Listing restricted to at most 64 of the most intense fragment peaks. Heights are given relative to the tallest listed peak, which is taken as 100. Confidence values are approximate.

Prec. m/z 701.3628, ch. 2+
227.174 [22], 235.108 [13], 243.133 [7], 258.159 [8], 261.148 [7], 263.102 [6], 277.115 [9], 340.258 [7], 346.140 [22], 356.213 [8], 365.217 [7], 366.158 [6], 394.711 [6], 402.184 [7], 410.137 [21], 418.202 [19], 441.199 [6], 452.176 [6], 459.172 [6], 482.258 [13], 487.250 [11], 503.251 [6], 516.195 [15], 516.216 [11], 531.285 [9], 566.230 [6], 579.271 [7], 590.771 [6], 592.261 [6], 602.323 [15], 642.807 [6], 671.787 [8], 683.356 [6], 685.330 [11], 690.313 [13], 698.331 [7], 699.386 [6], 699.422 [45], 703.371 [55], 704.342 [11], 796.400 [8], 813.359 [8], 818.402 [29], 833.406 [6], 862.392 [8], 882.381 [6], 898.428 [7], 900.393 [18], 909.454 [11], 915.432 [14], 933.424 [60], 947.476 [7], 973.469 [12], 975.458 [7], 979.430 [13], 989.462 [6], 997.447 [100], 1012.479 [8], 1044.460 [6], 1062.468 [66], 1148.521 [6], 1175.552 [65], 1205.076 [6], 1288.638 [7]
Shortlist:
- LLLEDDTAIENR - very strong, 99%
Precursor mass error: -2.6 ppm | Explained intensity: 40% | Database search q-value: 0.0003 | Precursor neutral mass: 1400.711 Da | Residues the ladder does not order: E10-R12
Marked peaks: b2 227.17; internal-LE 243.13; b3 340.26; y3 418.20; y4 531.29; y10-18^2 579.27; y5 602.32; y6 703.37; y7 818.40; y8 933.42; y9-18 1044.46; y9 1062.47; y10 1175.55; y11 1288.64

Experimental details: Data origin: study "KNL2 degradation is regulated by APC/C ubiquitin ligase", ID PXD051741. The specimen is from Arabidopsis thaliana. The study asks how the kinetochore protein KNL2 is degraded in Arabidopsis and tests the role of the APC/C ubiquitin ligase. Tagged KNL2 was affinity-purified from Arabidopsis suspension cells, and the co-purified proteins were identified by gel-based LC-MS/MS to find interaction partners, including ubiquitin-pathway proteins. Conditions of this sample: extract: IgG bead affinity purification, in-gel tryptic digest. Peptides were produced with trypsin as the protease. MS instrument: maXis.